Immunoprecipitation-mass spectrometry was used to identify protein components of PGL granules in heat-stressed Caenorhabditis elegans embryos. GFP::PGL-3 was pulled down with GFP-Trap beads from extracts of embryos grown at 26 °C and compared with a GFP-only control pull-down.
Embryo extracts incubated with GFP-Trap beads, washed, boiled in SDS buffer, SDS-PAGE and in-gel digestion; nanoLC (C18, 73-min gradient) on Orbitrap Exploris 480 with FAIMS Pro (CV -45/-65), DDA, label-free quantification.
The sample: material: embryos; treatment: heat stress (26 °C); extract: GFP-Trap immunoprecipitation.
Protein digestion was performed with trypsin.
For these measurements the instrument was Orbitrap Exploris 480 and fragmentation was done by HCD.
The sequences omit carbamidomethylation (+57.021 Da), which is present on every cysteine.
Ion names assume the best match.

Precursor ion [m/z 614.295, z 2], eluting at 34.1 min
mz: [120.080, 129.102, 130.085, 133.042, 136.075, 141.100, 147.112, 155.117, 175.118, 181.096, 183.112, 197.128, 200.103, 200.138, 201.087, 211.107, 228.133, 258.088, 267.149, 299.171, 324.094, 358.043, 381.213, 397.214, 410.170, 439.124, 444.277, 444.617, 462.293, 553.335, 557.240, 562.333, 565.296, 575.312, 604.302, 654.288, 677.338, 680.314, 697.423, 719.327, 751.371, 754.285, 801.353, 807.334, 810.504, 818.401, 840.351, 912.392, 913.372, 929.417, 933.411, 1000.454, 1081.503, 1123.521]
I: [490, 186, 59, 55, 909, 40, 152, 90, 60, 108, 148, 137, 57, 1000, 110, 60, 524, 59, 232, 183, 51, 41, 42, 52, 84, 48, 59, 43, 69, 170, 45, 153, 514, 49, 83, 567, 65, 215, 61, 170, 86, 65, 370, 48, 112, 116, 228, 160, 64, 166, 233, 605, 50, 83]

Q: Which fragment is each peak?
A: y1 +K 147.112, y4 +CSY 557.240, y5 +P 654.288, y6 +F 801.353, y7 +Q 929.417, y8 +A 1000.454, b2 +NL 228.133, b3 +A 299.171, y1-H2O 129.102, y1-NH3 130.085, y7-NH3 912.392, b2-NH3 211.107, a2 200.138, int AQ 200.103, int PC 258.088, imm(F) 120.080, imm(C(cam)) 133.042, imm(Y) 136.075

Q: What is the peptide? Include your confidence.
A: NLAQFPCSYK
Chance of being right: 99%

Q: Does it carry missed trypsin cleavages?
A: Zero missed sites.

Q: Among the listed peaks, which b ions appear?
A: b2 and b3.

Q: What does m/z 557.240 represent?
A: What appears at m/z 557.240 is y4, namely the last 4 residues (CSYK), charge 1+.

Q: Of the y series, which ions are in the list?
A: y1, y4, y5, y6, y7 and y8.